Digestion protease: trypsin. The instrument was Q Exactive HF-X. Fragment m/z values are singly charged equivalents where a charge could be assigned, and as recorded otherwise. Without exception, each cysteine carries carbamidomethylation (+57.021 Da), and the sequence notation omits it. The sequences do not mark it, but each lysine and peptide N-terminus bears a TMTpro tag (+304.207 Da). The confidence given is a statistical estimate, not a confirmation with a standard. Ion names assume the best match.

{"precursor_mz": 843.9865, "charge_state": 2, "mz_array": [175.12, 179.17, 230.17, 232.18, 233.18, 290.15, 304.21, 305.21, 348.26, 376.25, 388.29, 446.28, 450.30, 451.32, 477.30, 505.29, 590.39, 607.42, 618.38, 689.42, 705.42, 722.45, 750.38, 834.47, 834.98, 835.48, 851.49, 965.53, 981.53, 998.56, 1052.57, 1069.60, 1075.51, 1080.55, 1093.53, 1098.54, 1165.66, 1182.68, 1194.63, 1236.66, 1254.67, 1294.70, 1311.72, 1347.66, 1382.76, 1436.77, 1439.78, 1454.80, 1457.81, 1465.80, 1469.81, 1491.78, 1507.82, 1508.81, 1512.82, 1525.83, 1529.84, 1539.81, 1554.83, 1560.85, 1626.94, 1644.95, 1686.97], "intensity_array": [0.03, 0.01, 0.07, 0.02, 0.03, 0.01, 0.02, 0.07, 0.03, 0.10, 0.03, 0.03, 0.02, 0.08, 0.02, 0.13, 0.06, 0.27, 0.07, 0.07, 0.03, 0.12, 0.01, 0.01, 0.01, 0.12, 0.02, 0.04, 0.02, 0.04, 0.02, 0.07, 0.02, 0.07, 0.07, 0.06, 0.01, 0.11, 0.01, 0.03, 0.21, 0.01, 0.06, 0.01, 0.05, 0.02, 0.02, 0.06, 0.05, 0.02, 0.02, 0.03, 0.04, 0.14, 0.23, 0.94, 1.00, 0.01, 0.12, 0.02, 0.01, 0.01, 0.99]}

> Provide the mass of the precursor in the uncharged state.
Neutral mass: 1685.958 Da; formula: (m/z − 1.00728) × 2.

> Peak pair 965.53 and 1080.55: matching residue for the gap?
The difference is 115.02, which corresponds to aspartate (D), residue mass 115.03.

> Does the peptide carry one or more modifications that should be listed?
Nope.

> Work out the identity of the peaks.
451.32 is y1; 607.42 is y2; 722.45 is y3; 851.49 is y4; 998.56 is y5; 1069.60 is y6; 1182.68 is y7; 1311.72 is y8; 376.25 is b1; 505.29 is b2; 618.38 is b3; 689.42 is b4; 965.53 is b6; 1080.55 is b7; 1236.66 is b8; 705.42 is y3-NH3; 834.47 is y4-NH3; 981.53 is y5-NH3; 1052.57 is y6-NH3; 1165.66 is y7-NH3; 1294.70 is y8-NH3; 348.26 is a1; 477.30 is a2; 834.98 is parent-H2O++; 835.48 is parent-NH3++; 1686.97 is parent; 305.21 is intact tag

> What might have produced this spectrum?
1) AEIAFEDRK [confident]

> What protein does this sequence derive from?
Filamin-C (FLNC, Q14315), residues 2357 to 2365.

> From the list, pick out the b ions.
b1, b2, b3, b4, b6, b7 and b8.

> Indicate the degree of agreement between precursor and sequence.
By calculation the m/z is 843.9872, which means an error of -0.8 ppm.